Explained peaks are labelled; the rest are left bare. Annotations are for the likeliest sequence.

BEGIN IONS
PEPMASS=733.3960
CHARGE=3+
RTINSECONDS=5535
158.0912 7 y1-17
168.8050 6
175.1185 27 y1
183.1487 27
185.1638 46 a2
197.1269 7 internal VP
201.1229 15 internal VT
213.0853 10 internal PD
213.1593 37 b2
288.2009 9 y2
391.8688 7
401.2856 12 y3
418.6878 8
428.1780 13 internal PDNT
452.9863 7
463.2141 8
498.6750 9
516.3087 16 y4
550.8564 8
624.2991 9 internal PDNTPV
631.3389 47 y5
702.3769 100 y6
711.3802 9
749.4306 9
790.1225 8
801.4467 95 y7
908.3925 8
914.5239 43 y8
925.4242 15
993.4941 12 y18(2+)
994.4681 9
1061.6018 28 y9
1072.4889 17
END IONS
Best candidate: IVPDNTPVTEAFLVADDILR (near certain, 99%)
Mods: none
Precursor mass error: +1.4 ppm
Bond coverage: 10 of 19
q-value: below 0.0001
Source protein: Cell division protein FtsZ (PHATRDRAFT_56595, B7G5F6)
Protein's organism: Phaeodactylum tricornutum
Observed mass: 2197.166 Da

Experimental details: Sample source (organism): Phaeodactylum tricornutum. Sample details: material: cells. Digested with trypsin. Tandem mass spectra were obtained on Q Exactive Plus.